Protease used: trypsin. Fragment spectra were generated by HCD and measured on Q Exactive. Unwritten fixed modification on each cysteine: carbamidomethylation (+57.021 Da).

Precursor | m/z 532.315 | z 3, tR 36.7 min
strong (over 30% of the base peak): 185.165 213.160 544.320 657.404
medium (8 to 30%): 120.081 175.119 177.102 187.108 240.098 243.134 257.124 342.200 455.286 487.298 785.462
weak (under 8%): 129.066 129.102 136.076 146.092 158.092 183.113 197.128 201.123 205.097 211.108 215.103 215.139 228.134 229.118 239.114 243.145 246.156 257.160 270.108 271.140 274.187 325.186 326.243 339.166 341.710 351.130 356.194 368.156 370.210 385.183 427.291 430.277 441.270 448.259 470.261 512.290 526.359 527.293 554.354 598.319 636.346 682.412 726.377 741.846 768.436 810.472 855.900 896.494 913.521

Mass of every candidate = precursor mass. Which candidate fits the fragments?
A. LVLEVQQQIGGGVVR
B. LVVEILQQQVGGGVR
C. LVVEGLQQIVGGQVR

A, that is, LVLEVQQQIGGGVVR. Tally of matched b and y ions: 14 for A, 6 for B and 4 for C.

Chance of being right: 99%
Peak annotations: {"y1": 175.119, "y2": 274.187, "y4": 430.277, "y5": 487.298, "y6": 544.320, "y7": 657.404, "y8": 785.462, "y9": 913.521, "b2": 213.160, "b3": 326.243, "b4": 455.286, "b5": 554.354, "b6": 682.412, "b7": 810.472, "y1-NH3": 158.092, "y2-NH3": 257.160, "y6-NH3": 527.293, "y8-NH3": 768.436, "y9-NH3": 896.494, "a2": 185.165, "a4": 427.291, "a5": 526.359, "int. EV-CO": 201.123, "int. EV-H2O": 211.108, "int. LE-CO": 215.139, "int. VQ": 228.134, "int. EV": 229.118, "int. LE": 243.134, "int. QQ": 257.124, "int. GGGV": 271.140, "int. VLE": 342.200, "int. VQQ": 356.194, "int. QQI": 370.210, "int. QQQ": 385.183, "int. VLEV": 441.270, "int. LEVQ": 470.261}